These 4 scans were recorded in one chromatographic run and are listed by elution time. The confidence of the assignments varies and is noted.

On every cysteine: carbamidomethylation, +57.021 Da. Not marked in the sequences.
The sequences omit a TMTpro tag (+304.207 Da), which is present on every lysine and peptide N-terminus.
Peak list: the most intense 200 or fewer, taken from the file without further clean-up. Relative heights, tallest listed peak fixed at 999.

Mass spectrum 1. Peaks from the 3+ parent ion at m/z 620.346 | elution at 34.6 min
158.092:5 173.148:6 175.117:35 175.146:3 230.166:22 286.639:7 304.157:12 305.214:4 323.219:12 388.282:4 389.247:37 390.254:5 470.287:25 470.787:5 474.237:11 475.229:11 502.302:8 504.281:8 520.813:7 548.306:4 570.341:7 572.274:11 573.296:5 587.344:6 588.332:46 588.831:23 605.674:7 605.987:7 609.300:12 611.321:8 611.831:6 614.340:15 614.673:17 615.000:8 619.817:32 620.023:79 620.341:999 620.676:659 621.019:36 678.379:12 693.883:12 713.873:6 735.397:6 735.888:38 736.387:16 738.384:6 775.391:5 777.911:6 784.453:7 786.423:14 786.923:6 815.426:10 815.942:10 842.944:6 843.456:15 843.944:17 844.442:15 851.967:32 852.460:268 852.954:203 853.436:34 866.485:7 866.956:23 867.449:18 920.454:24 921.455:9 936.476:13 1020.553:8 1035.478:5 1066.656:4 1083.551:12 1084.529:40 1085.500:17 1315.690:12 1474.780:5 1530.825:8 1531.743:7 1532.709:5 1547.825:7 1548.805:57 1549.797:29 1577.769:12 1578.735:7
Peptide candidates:
1. SKDTVSEDTIR | confident, 99%
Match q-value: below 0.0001
Interpreted peaks: y1 at 175.117 | y3 at 389.247 | y4 at 504.281 | y8 at 920.454 | y9 at 1035.478 | b3 2+ at 470.287 | b4 2+ at 520.813 | b5 2+ at 570.341 | b7 2+ at 678.379 | b8 2+ at 735.888 | b9 2+ at 786.423 | b10 2+ at 842.944 | y1-NH3 at 158.092 | b9-NH3 2+ at 777.911 | precursor-H2O 3+ at 614.340 | precursor 3+ at 620.341 | y3 M+1 at 390.254 | b3 2+ M+1 at 470.787 | precursor-H2O 3+ M+1 at 614.673 | precursor 3+ M+1 at 620.676 | b8 2+ M+1 at 736.387 | b9 2+ M+1 at 786.923 | y8 M+1 at 921.455

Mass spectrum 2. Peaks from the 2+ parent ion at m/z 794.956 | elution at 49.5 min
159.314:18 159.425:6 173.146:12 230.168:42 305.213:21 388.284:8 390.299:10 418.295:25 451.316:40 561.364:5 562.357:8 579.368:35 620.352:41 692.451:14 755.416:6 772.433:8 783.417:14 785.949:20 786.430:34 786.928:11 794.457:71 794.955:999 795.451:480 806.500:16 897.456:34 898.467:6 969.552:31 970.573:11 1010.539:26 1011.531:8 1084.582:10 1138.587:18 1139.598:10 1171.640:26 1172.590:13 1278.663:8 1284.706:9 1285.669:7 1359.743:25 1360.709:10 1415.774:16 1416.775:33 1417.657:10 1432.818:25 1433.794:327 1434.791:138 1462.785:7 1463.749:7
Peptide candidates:
1. ISYNDLQK | leaning, 65%
2. ISYDNLQK | doubtful, 15%
Interpreted peaks (first sequence): y1 at 451.316 | y2 at 579.368 | y3 at 692.451 | y6 at 1084.582 | y7 at 1171.640 | b1 at 418.295 | b5 at 897.456 | b6 at 1010.539 | b7 at 1138.587 | y2-H2O at 561.364 | y2-NH3 at 562.357 | a1 at 390.299 | precursor-H2O 2+ at 785.949 | precursor-NH3 2+ at 786.430 | precursor 2+ at 794.955 | tag ion at 305.213 | precursor-NH3 2+ M+1 at 786.928 | precursor 2+ M+1 at 795.451 | b5 M+1 at 898.467 | b7 M+1 at 1139.598

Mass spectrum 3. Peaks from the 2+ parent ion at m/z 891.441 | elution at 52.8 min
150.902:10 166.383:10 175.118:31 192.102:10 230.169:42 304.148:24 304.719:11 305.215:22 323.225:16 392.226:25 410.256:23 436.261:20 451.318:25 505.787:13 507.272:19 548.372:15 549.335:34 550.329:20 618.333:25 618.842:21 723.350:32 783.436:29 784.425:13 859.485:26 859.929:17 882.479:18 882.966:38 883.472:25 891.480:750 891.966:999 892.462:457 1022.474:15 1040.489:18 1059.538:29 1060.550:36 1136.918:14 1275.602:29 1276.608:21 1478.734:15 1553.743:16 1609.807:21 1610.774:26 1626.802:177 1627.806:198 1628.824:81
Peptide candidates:
1. SDTDVSMPLVEER | fairly confident, 90%
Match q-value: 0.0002
Interpreted peaks: y1 at 175.118 | y9 at 1059.538 | y11 at 1275.602 | b2 at 507.272 | b4 at 723.350 | b7 at 1040.489 | b11 at 1478.734 | b7-H2O at 1022.474 | tag ion at 305.215 | y9 M+1 at 1060.550 | y11 M+1 at 1276.608

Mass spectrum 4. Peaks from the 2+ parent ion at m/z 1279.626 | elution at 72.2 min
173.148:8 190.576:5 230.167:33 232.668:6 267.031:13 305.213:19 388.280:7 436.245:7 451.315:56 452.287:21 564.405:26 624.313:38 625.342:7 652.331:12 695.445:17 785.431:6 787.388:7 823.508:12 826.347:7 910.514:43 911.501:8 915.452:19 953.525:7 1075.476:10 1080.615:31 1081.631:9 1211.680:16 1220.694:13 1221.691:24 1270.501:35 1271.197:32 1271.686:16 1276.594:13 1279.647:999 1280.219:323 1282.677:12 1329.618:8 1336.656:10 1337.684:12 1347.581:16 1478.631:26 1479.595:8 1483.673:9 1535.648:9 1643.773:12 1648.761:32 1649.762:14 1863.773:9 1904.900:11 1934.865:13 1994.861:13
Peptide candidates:
1. FGDYQCNSAMGISQMLK | confident, 99%
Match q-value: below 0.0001
Interpreted peaks: y1 at 451.315 | y2 at 564.405 | y3 at 695.445 | y4 at 823.508 | y8 at 1211.680 | b1 at 452.287 | b4 at 787.388 | b5 at 915.452 | b6 at 1075.476 | b9 at 1347.581 | b10 at 1478.631 | b11 at 1535.648 | b12 at 1648.761 | b15 at 1994.861 | tag ion at 305.213 | b12 M+1 at 1649.762

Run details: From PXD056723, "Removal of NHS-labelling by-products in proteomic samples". Species in the dataset: Homo sapiens and Bos taurus. Proteins were proteolysed with trypsin. Instrument used: Orbitrap Ascend. Fragmentation used: HCD.